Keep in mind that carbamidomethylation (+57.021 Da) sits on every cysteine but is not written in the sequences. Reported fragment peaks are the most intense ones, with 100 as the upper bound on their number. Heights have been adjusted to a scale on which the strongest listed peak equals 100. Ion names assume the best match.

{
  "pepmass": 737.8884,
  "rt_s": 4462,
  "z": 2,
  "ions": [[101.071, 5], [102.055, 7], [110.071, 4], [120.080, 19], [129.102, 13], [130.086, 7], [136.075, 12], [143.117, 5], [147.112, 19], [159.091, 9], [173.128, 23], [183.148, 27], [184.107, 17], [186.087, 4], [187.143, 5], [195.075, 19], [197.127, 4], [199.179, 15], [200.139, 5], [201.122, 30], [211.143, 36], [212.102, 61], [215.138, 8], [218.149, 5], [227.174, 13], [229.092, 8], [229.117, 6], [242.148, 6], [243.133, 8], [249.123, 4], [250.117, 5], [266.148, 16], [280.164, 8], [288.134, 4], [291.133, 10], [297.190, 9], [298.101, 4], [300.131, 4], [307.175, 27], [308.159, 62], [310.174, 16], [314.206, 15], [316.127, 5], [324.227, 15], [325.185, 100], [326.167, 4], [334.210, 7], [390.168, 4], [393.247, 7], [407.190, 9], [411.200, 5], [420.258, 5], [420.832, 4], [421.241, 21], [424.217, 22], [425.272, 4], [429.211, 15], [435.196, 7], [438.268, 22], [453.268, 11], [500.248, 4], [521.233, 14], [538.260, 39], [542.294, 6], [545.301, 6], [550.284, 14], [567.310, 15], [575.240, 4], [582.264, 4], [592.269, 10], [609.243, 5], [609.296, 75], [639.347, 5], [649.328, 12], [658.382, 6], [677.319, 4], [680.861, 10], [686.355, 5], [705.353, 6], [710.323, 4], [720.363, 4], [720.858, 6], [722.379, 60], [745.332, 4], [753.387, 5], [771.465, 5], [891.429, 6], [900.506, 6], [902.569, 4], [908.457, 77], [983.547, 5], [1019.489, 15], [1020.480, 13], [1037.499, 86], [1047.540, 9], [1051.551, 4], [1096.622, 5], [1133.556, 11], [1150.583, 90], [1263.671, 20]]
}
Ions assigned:
y_1 +K	147.112
y_2 +Y	310.174
y_3 +N	424.217
y_4 +N	538.260
y_5 +A	609.296
y_6 +L	722.379
y_7 +W	908.457
y_8 +E	1037.499
y_9 +L	1150.583
y_10 +L	1263.671
y_11 2+ +P	680.861
b_2 +NP	212.102
b_3 +L	325.185
b_4 +L	438.268
b_5 +E	567.310
b_6 +W	753.387
b_9 +LAN	1051.551
y_1-H2O	129.102
y_1-NH3	130.086
y_3-NH3	407.190
y_4-NH3	521.233
y_5-NH3	592.269
y_6-NH3	705.353
y_7-NH3	891.429
y_8-H2O	1019.489
y_8-NH3	1020.480
y_9-NH3	1133.556
b_2-NH3	195.075
b_3-H2O	307.175
b_3-NH3	308.159
b_4-H2O	420.258
b_4-NH3	421.241
b_5-NH3	550.284
a_2	184.107
a_3	297.190
internal-PL-CO	183.148
internal-AN	186.087
internal-LL-CO	199.179
internal-PL	211.143
internal-LE-CO	215.138
internal-LL	227.174
internal-NN	229.092
internal-LE	243.133
internal-EW-CO	288.134
internal-ANN	300.131
internal-EW	316.127
internal-PLL	324.227
internal-LEW-H2O	411.200
internal-LEW	429.211
internal-PLLE	453.268
internal-EWLA	500.248
internal-LLEW	542.294
internal-PLLEW	639.347
imm(E)	102.055
imm(Y)	136.075
imm(W)	159.091
Leading candidate: NPLLEWLANNYK, very strong, 99%
PTMs: none | Mass error: +0.4 ppm | Matched intensity: 80% | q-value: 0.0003 | Protein match: Eukaryotic peptide chain release factor subunit 1 (LOC116304571, A0A6P8ITB5) | Location: 376-387 | Observed mass: 1473.762 Da

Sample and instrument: Sample source (organism): Actinia fragacea. Experimental condition: extract: SDT buffer protein extract, trypsin digest. For digestion, trypsin was used. Instrument used: Q Exactive HF.